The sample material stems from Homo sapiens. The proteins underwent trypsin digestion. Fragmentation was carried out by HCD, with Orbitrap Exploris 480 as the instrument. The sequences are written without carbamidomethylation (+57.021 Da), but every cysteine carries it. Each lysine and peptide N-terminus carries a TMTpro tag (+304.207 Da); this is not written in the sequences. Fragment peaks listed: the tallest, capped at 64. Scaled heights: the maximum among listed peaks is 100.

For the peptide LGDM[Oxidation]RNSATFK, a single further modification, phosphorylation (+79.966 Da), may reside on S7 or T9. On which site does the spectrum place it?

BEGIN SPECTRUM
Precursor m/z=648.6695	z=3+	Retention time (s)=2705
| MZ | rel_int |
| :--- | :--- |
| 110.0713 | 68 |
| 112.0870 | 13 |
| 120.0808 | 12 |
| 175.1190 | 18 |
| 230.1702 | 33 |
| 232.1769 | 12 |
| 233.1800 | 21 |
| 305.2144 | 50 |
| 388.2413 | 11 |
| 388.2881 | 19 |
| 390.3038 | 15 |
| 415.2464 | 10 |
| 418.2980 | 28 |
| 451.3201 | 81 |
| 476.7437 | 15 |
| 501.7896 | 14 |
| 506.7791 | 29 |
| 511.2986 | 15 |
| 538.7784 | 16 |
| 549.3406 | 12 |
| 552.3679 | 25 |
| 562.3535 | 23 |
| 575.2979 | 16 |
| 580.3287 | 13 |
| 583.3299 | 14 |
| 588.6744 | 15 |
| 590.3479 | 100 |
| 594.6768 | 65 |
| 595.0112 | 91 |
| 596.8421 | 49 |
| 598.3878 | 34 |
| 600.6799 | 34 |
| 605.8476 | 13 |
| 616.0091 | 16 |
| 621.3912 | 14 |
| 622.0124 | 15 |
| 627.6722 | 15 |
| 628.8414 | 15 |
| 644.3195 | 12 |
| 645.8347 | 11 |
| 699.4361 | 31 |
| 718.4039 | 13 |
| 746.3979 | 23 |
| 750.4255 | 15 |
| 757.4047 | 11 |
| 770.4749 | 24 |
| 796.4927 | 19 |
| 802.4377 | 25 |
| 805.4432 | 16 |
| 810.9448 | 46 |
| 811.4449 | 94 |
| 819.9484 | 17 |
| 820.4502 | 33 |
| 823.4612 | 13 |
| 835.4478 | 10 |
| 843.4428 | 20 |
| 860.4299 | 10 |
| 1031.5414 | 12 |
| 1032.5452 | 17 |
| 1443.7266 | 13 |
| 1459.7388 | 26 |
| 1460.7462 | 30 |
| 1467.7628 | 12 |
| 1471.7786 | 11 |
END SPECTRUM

Fits S7, not T9: y3 at 699.4361 and y4 at 770.4749. The residue carrying it is S7: LGDM[Oxidation]RNS[Phospho]ATFK.

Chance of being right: 99%
Fragment matches: 112.0870: R-NH3 immonium, 120.0808: F immonium, 305.2144: tag ion, 390.3038: a1, 418.2980: b1, 451.3201: y1, 538.7784: b7-H3PO4^2, 562.3535: a3, 590.3479: b3, 598.3878: y2, 616.0091: prec-H3PO4^3, 628.8414: y8-H3PO4^2, 699.4361: y3, 770.4749: y4